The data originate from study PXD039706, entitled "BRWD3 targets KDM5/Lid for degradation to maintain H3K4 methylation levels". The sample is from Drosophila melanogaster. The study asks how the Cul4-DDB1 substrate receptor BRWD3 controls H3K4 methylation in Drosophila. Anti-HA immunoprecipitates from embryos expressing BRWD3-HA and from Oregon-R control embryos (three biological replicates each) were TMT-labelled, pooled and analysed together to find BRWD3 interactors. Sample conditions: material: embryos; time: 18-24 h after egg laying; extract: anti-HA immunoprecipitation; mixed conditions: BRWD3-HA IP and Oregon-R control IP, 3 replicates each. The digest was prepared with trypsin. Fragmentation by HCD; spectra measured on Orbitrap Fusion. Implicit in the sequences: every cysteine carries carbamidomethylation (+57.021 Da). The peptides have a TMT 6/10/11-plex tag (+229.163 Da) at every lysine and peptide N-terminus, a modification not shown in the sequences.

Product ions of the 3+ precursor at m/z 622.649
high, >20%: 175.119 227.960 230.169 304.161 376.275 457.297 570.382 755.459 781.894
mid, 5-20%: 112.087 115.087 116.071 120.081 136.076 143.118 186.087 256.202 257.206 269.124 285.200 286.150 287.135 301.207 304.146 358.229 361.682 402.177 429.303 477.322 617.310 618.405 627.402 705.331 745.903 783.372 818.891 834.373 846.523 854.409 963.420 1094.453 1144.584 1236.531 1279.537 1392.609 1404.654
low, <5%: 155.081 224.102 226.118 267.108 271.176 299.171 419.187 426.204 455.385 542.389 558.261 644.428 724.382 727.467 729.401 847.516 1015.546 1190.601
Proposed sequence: AGVLGQMEEFRDER - high
Modified residues: only the fixed ones
Elemental formula: C76[13C]4H129N22[15N]O26S
Monoisotopic mass: 1864.9304 Da
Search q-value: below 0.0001
Observed mass: 1864.925 Da
Order taken from the database: M7-E8, F10-R11
Labelled peaks: {"112.087": "immonium R-NH3", "120.081": "immonium F", "175.119": "y1", "186.087": "int(GQ)", "230.169": "intact tag", "286.150": "y2-H2O", "287.135": "y2-NH3", "299.171": "int(LGQ)", "301.207": "b1", "304.161": "y2", "358.229": "b2", "361.682": "y5²⁺", "419.187": "y3", "426.204": "y6²⁺", "429.303": "a3", "457.297": "b3", "542.389": "a4", "558.261": "y4-NH3", "570.382": "b4", "627.402": "b5", "705.331": "y11²⁺", "724.382": "b11²⁺", "727.467": "a6", "755.459": "b6", "781.894": "b12²⁺", "783.372": "y13²⁺", "834.373": "y6-NH3", "963.420": "y7-NH3", "1015.546": "b8", "1094.453": "y8-NH3", "1144.584": "b9", "1279.537": "y10-NH3", "1392.609": "y11-NH3"}